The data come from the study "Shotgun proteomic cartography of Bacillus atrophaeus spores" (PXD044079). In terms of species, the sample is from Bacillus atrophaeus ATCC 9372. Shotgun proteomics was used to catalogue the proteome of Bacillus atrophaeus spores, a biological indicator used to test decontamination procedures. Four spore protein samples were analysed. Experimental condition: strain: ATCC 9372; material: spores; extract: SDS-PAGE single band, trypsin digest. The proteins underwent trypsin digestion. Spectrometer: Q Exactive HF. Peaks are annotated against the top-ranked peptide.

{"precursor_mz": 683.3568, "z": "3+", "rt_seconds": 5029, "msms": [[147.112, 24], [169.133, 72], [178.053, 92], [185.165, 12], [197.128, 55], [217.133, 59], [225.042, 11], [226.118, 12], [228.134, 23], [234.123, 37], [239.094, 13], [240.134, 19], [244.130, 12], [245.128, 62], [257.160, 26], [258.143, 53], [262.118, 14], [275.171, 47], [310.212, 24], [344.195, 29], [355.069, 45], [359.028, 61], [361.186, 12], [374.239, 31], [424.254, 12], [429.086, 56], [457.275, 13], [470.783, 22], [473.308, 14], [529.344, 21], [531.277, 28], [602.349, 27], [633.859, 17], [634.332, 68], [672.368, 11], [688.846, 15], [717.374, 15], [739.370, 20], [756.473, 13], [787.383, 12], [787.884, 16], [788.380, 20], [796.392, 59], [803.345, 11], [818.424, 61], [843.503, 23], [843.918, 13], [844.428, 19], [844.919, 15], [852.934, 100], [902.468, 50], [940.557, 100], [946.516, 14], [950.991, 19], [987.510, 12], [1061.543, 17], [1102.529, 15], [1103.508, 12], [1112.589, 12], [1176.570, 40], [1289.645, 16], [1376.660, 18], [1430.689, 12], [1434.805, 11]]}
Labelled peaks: 147.112 y1, 169.133 internal-PV-CO, 197.128 internal-PV, 217.133 a2, 228.134 internal-LN, 244.130 internal-DK, 245.128 b2, 257.160 y2-H2O, 258.143 y2-NH3, 275.171 y2, 310.212 internal-PVL, 344.195 b3, 374.239 y3, 424.254 internal-PVLN, 457.275 b4, 473.308 y4, 531.277 y9++, 602.349 y5, 634.332 y17+++, 672.368 b6, 688.846 y12++, 717.374 y6, 739.370 y13++, 787.383 y14-H2O++, 787.884 y14-NH3++, 788.380 b14++, 796.392 y14++, 818.424 y7, 844.428 y15-NH3++, 852.934 y15++, 902.468 y16++, 946.516 y8, 950.991 y17++, 987.510 b9, 1061.543 y9, 1102.529 b10, 1176.570 y10, 1289.645 y11
Leading candidate: FPVLNTSIDDKTDEVVQK, confident, 99%
PTMs: none; Elemental formula: C90H146N22O32; Monoisotopic mass: 2047.0474 Da; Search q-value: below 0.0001; Observed mass: 2047.049 Da; Order taken from the database: none